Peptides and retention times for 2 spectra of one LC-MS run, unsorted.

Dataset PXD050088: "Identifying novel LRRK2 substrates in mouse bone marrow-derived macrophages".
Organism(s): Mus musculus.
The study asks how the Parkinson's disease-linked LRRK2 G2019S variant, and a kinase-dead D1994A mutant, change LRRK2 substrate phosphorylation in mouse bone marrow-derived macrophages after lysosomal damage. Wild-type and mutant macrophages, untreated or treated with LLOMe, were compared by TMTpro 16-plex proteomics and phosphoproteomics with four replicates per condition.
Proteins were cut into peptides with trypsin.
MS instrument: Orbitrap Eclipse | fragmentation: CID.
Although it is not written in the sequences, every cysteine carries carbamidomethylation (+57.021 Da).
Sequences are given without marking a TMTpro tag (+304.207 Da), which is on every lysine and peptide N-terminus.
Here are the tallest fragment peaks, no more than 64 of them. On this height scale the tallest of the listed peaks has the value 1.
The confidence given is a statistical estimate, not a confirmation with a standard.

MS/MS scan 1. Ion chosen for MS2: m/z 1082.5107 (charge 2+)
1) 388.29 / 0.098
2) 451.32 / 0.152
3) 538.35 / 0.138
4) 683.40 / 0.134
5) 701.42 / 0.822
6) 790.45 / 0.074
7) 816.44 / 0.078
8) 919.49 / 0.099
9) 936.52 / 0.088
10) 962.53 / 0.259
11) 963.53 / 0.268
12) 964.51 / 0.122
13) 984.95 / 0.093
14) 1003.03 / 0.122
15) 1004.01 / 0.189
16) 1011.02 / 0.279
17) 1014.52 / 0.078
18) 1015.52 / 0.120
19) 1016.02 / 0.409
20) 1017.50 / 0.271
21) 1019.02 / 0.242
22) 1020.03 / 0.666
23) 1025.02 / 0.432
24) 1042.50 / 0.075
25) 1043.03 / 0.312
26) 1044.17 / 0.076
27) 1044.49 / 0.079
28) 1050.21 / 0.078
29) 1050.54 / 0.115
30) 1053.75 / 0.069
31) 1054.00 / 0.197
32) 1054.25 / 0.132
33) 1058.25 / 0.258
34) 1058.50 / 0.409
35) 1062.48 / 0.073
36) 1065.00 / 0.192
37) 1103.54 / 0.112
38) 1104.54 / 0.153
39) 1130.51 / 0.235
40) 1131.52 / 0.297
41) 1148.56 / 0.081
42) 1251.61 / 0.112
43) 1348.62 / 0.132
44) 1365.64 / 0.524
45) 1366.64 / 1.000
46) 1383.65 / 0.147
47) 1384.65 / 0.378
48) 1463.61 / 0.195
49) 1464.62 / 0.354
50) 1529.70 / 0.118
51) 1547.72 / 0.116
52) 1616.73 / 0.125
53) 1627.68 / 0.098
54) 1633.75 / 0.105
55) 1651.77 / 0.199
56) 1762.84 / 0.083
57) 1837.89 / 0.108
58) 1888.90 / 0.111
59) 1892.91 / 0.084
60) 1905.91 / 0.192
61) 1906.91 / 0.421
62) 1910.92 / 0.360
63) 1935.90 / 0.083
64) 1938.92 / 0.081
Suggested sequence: SQNREDS[Phospho]FDYSK, very strong, 99%
Fragment assignments:
m/z 451.32: y1
m/z 538.35: y2
m/z 701.42: y3
m/z 816.44: y4
m/z 1130.51: y6
m/z 790.45: b4
m/z 919.49: b5
m/z 1463.61: b9
m/z 683.40: y3-H2O
m/z 1017.50: b6-NH3
m/z 1103.54: b7-H3PO4
m/z 1365.64: b9-H3PO4
m/z 1104.54: b7-H3PO4 M+1
m/z 1131.52: y6 M+1
Retention time: 53.0 min

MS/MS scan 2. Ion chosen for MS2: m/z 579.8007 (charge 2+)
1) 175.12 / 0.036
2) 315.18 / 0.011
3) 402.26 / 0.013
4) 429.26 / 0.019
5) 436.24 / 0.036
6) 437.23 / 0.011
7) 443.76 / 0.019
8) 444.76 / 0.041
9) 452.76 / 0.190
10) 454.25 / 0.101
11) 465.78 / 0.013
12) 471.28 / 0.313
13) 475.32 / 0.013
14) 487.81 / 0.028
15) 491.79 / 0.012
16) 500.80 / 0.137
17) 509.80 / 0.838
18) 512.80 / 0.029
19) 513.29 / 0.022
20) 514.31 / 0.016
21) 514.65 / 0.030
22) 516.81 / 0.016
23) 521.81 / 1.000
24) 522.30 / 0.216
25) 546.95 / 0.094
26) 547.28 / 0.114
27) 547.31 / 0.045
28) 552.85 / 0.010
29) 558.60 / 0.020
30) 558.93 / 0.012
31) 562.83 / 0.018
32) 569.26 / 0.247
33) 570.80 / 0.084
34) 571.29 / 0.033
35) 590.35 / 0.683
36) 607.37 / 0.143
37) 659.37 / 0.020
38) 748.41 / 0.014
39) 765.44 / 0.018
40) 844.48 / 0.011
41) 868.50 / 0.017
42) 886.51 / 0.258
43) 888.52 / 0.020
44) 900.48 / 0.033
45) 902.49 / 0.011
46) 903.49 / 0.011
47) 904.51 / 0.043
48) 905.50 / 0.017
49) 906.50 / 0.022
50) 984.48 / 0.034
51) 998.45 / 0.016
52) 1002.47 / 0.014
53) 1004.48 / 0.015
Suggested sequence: GLDS[Phospho]ARR, strong, 85%
Fragment assignments:
m/z 175.12: y1
m/z 402.26: y3
m/z 569.26: y4
m/z 475.32: b2
m/z 590.35: b3
m/z 984.48: b6
m/z 471.28: y4-H3PO4
m/z 659.37: b4-H3PO4
m/z 886.51: b6-H3PO4
m/z 443.76: b6-H3PO4²⁺
m/z 570.80: prec-H2O²⁺
m/z 571.29: prec-NH3²⁺
Retention time: 24.1 min